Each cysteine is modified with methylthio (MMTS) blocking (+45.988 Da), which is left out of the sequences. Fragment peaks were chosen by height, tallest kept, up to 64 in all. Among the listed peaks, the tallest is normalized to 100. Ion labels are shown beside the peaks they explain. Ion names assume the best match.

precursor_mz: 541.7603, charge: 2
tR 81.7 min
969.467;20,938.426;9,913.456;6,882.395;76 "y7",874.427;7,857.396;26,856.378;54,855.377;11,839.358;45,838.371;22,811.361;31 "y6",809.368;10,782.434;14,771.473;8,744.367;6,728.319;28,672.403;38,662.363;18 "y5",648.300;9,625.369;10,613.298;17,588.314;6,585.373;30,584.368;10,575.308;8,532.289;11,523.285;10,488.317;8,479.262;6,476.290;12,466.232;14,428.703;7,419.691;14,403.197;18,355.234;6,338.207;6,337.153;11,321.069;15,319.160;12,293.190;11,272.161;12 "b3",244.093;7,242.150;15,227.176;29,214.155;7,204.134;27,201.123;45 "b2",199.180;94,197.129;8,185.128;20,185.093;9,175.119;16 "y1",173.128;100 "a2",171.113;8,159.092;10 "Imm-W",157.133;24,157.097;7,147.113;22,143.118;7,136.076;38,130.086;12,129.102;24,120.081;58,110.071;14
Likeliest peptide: SIACWTLSR
Conf.: 0.99
Mods: only the fixed ones; Formula: C46H75N13O13S2; Theoretical neutral mass: 1081.5049 Da; Precursor error: +1.1 ppm; Matched intensity: 24%; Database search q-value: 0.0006; Protein match: Transportin 2 (Tnpo2, D3ZER6); Protein's organism: Rattus norvegicus; Measured neutral mass: 1081.506 Da; Residues whose order the peaks leave open: S1-I2, W5-S8
Probably co-isolated: LCNPPVNAVSPTVIR/3 at m/z 542.62, with y4 488.32; y5 585.37; y6 672.40; y7 771.47

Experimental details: The biological source of the sample is Rattus norvegicus. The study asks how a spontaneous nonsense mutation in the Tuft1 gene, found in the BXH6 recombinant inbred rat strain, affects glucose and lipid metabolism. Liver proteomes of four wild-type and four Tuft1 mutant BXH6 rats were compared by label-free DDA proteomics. Experimental condition: strain: BXH6 recombinant inbred; material: liver; genotype: Tuft1 nonsense mutant. For digestion, trypsin was used. Which instrument and fragmentation? Orbitrap Exploris 480 and HCD.